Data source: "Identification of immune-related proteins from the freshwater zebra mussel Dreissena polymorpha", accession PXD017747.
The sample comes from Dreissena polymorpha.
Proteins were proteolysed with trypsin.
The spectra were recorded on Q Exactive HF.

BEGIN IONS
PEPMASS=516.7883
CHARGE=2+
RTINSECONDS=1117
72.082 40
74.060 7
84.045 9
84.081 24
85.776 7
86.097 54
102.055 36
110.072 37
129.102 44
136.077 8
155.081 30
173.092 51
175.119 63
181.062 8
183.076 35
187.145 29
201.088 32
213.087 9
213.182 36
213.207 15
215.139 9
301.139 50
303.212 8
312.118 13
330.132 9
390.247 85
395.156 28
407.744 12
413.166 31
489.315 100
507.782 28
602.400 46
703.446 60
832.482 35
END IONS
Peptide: EAETLVSKR, 99%
Chemical formula: C43H77N13O16; Theoretical neutral mass: 1031.5611 Da; Intensity explained: 75%; Cleavages seen: 7 of 8; Protein: CCT-beta (DPMN_052626, A0A9D4CLM0); Location: 110-118; Observed mass: 1031.562 Da
Fragment matches: immonium V 72.082 | immonium T 74.060 | immonium E-H2O 84.045 | immonium K-NH3 84.081 | immonium L/I 86.097 | a1 102.055 | a2 173.092 | y1 175.119 | b2-H2O 183.076 | int. TL-CO 187.145 | b2 201.088 | int. TL 215.139 | y2 303.212 | b3-H2O 312.118 | b3 330.132 | y3 390.247 | y7-H2O^2 407.744 | b4-H2O 413.166 | y4 489.315 | precursor-H2O^2 507.782 | y5 602.400 | y6 703.446 | y7 832.482